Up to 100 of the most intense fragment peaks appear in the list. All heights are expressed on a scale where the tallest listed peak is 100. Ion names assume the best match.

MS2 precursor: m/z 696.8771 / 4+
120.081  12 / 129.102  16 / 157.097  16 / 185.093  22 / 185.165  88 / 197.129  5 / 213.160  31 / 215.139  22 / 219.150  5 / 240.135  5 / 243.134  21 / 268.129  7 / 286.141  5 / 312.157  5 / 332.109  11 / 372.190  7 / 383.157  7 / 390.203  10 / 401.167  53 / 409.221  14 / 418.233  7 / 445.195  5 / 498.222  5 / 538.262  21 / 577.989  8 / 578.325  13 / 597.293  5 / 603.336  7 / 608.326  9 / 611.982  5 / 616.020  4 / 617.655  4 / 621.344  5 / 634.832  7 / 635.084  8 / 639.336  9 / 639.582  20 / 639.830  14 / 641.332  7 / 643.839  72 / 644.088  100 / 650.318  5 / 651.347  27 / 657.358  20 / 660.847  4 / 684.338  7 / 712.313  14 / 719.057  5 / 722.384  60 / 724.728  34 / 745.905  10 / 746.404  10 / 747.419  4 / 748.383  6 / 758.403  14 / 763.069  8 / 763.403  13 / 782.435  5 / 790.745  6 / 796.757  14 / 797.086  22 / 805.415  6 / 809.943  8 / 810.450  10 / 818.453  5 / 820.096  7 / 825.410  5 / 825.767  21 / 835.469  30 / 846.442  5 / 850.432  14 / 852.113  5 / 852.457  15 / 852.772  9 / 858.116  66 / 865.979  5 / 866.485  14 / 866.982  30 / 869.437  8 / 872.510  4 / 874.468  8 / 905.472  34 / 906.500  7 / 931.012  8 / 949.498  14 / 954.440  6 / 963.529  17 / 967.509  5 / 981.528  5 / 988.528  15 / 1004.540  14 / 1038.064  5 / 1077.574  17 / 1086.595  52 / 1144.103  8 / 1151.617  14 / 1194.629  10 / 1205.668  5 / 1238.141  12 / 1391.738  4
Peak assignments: immonium F at 120.081 | internal PS-CO at 157.097 | internal PS at 185.093 | a2 at 185.165 | internal PV at 197.129 | b2 at 213.160 | internal LE-CO at 215.139 | internal LE at 243.134 | internal PST-H2O at 268.129 | internal PST at 286.141 | internal DPV at 312.157 | internal LEF-H2O at 372.190 | internal LEF at 390.203 | internal PSTD at 401.167 | y3 at 409.221 | y7^2 at 418.233 | internal PSTDP at 498.222 | y4 at 538.262 | internal PSTDPV at 597.293 | y11^2 at 603.336 | b12-NH3^2 at 639.336 | y24^4 at 643.839 | y24^4+i at 644.088 | y5 at 651.347 | y12^2 at 660.847 | y6 at 722.384 | y20^3 at 724.728 | y14^2 at 745.905 | y14^2+i at 746.404 | y21^3 at 763.069 | y22^3 at 796.757 | y22^3+i at 797.086 | y15^2 at 809.943 | y15^2+i at 810.450 | y7-NH3 at 818.453 | y23^3 at 825.767 | y7 at 835.469 | y24^3 at 858.116 | y16^2 at 874.468 | y8 at 906.500 | y17^2 at 931.012 | y9 at 963.529 | y18^2 at 988.528 | y19^2 at 1038.064 | y10 at 1077.574 | y20^2 at 1086.595 | y21^2 at 1144.103 | y22^2 at 1194.629 | y11 at 1205.668 | y23^2 at 1238.141 | y13 at 1391.738
Rank 1: VIPSTDPVDLEKVADKNGAIALEFSR, 0.99
Mods: none
Elemental formula: C123H202N32O41
Calculated monoisotopic mass: 2783.4705 Da
Precursor error: +3.1 ppm
Matched intensity: 69%
Backbone bonds with an ion: 22 of 25
Likely co-fragmented peptide: SDEIVSIFSDGPK (2+), giving b3 at 332.109 | b4 at 445.195 | y6 at 650.318 | y7 at 763.403 | y8 at 850.432 | y9 at 949.498

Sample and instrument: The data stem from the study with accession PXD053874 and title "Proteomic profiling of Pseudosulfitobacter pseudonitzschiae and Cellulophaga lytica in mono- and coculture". Species in the dataset: Cellulophaga lytica and Pseudosulfitobacter pseudonitzschiae. Protease: trypsin. Instrument: Orbitrap Exploris 480 (fragmentation by HCD).